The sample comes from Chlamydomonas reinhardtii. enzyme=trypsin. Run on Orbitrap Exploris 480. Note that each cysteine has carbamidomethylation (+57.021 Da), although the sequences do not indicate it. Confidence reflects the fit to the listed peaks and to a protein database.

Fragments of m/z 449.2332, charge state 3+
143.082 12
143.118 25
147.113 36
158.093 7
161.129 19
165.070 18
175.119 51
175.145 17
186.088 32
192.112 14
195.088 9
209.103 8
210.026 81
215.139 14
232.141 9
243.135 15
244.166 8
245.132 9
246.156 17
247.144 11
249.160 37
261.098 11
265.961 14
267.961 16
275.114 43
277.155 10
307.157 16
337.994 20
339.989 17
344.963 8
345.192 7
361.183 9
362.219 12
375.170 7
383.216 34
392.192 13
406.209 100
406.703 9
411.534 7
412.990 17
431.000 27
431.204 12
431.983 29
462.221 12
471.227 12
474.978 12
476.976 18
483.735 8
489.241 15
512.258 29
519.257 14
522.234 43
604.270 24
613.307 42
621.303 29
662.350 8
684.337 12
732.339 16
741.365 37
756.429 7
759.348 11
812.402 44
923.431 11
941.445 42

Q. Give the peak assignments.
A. y1-NH3 at 158.093, y1 at 175.119, y3 2+ at 192.112, y2 at 246.156, y5 2+ at 307.157, y3 at 383.216, y8 2+ at 406.703, y9-H2O 2+ at 462.221, y9 2+ at 471.227, y4 at 512.258, y10-NH3 2+ at 519.257, y5 at 613.307, b6 at 662.350, y6 at 684.337, y7 at 741.365, y8 at 812.402, y9-H2O at 923.431, y9 at 941.445

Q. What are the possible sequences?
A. KYIEAGATEHAR
Certainty: high

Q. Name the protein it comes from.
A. H(+)-exporting diphosphatase (CHLRE_09g394436v5, A8J0B0), residues 686 to 697; it is shared, with other genes numbering 1.

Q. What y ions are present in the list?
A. y1, y2, y3, y4, y5, y6, y7, y8 and y9.

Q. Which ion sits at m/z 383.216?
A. Identity of m/z 383.216: y3 - the last 3 residues (HAR), charge 1+.